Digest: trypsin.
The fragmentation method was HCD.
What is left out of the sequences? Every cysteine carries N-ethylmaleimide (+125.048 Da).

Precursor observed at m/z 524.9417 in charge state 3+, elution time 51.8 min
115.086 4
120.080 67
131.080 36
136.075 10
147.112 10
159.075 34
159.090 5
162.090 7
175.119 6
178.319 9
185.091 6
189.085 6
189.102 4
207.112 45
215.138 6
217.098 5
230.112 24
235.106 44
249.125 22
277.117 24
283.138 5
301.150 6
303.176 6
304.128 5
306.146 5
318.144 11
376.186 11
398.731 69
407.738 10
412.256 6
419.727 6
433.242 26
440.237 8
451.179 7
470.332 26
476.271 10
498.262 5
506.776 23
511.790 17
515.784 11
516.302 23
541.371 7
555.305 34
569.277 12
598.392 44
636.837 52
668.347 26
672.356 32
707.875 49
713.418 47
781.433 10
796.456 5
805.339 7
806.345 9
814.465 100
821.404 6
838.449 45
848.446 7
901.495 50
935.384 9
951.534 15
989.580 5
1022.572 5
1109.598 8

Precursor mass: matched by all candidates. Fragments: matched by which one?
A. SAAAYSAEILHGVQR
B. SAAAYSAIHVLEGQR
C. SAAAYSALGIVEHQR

C fits best. Looking at matched b and y ions, we get 14 for A, 16 for B and 20 for C.

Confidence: 99%
Annotation: 636.837 y11++ | 707.875 y13++ | 838.449 y7 | 131.080 a2 | 555.305 y10++ | 159.075 b2 | 672.356 y12++ | 668.347 y5 | 230.112 b3 | 511.790 y9++ | 951.534 y8 | 569.277 y4 | 476.271 y8++ | 136.075 immonium Y | 781.433 y6 | 1109.598 y10 | 440.237 y3 | 175.119 y1 | 303.176 y2 | 301.150 b4 | 419.727 y7++ | 283.138 b4-H2O | 306.146 internal-AAY | 1022.572 y9
Looks chimeric with: FSTDGAPLLK [z=2] - 147.112 y1 | 235.106 b2 | 451.179 b4 | 470.332 y4 | 541.371 y5 | 598.392 y6 | 713.418 y7 | 814.465 y8 | 901.495 y9